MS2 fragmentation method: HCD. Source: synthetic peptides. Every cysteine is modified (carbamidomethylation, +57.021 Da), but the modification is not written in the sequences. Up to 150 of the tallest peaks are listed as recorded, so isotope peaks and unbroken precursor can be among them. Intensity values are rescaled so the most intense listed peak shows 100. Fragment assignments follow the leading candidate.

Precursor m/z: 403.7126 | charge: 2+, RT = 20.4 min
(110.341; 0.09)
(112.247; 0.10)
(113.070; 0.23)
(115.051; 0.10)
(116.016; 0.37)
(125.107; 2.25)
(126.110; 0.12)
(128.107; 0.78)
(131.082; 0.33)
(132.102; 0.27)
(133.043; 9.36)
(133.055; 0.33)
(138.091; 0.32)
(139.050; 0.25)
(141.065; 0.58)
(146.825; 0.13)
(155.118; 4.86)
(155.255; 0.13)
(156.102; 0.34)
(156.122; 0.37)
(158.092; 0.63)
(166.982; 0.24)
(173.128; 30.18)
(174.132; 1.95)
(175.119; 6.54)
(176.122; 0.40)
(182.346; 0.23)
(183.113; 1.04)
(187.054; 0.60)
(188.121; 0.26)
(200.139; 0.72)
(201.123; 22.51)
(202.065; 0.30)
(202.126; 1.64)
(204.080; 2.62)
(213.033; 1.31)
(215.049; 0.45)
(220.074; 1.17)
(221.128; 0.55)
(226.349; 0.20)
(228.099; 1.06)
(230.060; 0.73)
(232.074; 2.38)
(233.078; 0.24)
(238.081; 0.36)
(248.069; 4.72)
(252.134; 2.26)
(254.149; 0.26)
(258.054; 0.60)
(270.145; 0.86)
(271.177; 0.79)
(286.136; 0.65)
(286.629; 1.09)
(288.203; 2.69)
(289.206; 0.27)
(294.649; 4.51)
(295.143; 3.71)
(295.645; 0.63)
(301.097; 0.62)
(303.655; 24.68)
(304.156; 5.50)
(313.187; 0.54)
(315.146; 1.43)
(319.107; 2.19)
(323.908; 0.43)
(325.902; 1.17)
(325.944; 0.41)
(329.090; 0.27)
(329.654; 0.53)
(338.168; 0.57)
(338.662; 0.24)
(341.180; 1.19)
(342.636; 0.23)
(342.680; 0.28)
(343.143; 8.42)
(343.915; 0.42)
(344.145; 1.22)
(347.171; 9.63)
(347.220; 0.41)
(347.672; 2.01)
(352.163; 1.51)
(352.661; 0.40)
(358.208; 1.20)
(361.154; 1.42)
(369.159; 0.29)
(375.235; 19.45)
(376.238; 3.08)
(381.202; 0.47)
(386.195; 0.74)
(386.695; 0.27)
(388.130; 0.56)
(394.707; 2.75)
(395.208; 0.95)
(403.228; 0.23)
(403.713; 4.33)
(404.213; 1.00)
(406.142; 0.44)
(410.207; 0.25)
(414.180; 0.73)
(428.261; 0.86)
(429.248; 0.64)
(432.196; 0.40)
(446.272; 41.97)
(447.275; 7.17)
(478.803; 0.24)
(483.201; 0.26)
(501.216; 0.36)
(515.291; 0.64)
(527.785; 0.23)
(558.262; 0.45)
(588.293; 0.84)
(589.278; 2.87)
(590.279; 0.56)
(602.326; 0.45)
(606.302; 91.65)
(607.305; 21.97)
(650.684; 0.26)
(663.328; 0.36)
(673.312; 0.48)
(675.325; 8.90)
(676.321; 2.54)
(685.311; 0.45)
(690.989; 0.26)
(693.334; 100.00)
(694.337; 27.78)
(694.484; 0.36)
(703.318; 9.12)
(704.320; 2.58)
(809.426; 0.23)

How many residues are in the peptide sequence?
7 residues long.

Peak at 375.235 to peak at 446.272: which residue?
gap=71.037; residue=alanine (A); residue mass=71.037

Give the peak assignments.
  693.334 y6+
  606.302 y5+
  446.272 y4+
  173.128 a2+
  694.337 y6+ isotope
  303.655 y5++
  201.123 b2+
  607.305 y5+ isotope
  375.235 y3+
  347.171 y6++
  133.043 imm C(cam)
  675.325 y6-H2O+
  343.143 b3-H2O+
  447.275 y4+ isotope
  175.119 y1+
  304.156 y5++ isotope
  248.069 int(SC)
  294.649 y5-H2O++
  403.713 parent++
  295.143 y5-NH3++
  376.238 y3+ isotope
  589.278 y5-NH3+
  394.707 parent-H2O++
  288.203 y2+
  204.080 int(CA-CO)
  232.074 int(CA)
  319.107 int(SCA)
  347.672 y6++ isotope
  174.132 a2+ isotope
  202.126 b2+ isotope
  361.154 b3+
  344.145 b3-H2O+ isotope
  358.208 y3-NH3+
  220.074 int(SC-CO)
  183.113 b2-H2O+
  404.213 parent++ isotope
  395.208 parent-H2O++ isotope
  428.261 y4-H2O+
  588.293 y5-H2O+
  271.177 y2-NH3+
  230.060 int(SC-H2O)
  414.180 b4-H2O+
  429.248 y4-NH3+
  158.092 y1-NH3+
  295.645 y5-NH3++ isotope
  301.097 int(SCA-H2O)
  338.168 y6-H2O++
  590.279 y5-NH3+ isotope
  406.142 int(SCAS)
  176.122 y1+ isotope
  501.216 b5-H2O+
  289.206 y2+ isotope
  233.078 int(CA) isotope

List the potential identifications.
1. LSCASIR: confident

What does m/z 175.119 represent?
For m/z 175.119, the assignment is y1+: the last residue (R), charge 1+.

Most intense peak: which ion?
m/z 693.334 is due to y6+, that is, the last 6 residues (SCASIR), charge 1+.